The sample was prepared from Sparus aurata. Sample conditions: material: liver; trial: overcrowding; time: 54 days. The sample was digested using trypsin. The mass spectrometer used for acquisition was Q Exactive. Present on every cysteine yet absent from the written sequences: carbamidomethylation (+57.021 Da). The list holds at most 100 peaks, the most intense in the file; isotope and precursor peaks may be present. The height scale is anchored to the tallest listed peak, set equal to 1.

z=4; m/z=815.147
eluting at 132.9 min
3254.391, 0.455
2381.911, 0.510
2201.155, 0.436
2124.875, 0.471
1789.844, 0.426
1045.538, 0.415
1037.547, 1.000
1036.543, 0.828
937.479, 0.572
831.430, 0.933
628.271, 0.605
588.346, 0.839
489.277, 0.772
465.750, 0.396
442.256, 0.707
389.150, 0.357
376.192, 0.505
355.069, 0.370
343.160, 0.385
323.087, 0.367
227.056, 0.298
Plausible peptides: {"LDDHFPLVVWQTGSGTQSNMNVNEVISNR": "90%"}
Modifications: none
Formula: C140H217N41O47S
Monoisotopic mass: 3256.5571 Da
Taxon: Sparus aurata
Order not fixed by the main ion series: L1-F5, P6-V8, W10-N21, N23-E24, S27-R29
Fragment matches: 376.192 is y3, 489.277 is y4, 588.346 is y5, 831.430 is y7, 465.750 is y8²⁺, 628.271 is b5, 937.479 is b8, 1036.543 is b9, 343.160 is VNE internal, 1037.547 is b9 isotope